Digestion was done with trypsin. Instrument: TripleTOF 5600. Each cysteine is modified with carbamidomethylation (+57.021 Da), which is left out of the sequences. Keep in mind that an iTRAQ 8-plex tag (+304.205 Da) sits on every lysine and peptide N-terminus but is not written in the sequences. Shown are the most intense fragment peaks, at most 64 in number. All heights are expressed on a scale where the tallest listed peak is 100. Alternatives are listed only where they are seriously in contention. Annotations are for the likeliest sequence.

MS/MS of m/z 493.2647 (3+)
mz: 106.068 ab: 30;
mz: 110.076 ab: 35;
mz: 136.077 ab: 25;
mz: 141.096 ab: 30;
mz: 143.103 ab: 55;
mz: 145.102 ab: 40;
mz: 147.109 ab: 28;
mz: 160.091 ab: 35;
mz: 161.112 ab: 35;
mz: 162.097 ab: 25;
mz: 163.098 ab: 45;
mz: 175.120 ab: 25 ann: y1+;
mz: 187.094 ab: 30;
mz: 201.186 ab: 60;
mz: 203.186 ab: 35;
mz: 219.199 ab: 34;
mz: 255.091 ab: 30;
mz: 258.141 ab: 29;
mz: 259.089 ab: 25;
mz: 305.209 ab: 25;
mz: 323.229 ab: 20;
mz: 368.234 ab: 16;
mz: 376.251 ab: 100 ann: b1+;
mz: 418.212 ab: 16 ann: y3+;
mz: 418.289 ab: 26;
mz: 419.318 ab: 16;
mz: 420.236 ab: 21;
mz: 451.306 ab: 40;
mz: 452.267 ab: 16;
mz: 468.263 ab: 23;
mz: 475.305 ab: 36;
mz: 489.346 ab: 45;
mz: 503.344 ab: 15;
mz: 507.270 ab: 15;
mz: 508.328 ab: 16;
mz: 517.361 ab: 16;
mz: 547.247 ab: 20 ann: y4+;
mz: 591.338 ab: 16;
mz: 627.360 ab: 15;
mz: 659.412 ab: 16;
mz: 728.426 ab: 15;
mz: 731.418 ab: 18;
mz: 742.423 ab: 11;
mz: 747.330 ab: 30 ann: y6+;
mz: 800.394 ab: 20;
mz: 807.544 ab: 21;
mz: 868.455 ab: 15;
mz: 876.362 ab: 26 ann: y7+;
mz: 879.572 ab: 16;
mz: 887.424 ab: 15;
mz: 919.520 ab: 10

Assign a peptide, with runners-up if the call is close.
ALLEEAENER, 0.98